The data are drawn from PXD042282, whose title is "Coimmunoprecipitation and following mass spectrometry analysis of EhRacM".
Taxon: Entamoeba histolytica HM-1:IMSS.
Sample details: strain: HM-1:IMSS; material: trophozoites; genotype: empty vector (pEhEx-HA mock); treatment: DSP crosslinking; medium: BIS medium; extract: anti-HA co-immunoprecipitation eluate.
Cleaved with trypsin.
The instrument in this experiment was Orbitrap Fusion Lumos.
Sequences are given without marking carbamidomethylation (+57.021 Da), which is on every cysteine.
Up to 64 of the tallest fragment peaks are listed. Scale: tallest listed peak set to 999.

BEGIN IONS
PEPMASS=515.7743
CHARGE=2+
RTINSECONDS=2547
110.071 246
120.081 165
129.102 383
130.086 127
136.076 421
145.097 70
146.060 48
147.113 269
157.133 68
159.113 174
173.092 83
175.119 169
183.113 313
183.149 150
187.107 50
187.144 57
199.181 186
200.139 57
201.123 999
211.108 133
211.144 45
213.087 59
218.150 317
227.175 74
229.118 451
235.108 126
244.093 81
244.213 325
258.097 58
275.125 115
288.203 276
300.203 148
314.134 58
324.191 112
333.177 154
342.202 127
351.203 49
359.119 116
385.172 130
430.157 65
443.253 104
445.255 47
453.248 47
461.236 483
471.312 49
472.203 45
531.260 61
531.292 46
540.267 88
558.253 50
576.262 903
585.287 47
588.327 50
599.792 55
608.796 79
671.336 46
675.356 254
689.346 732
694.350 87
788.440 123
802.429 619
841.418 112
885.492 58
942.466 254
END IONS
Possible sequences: {"EVLLDGADAK": "almost certain, 99%"}
Bonds covered: 7 of 9 | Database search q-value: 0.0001 | Precursor neutral mass: 1029.534 Da | Order taken from the database: E1-V2, G6-A7
Labelled peaks: 147.113 -> y1, 218.150 -> y2, 333.177 -> y3, 461.236 -> y5, 576.262 -> y6, 689.346 -> y7, 802.429 -> y8, 229.118 -> b2, 342.202 -> b3, 129.102 -> y1-H2O, 130.086 -> y1-NH3, 200.139 -> y2-H2O, 558.253 -> y6-H2O, 671.336 -> y7-H2O, 211.108 -> b2-H2O, 324.191 -> b3-H2O, 201.123 -> a2, 199.181 -> int LL-CO, 227.175 -> int LL, 244.093 -> int DGA, 359.119 -> int DGAD
Apparently also in the isolation window: GSPLSYHLR (2+, m/z 515.28): 175.119 -> y1, 288.203 -> y2, 588.327 -> y4, 675.356 -> y5, 788.440 -> y6, 885.492 -> y7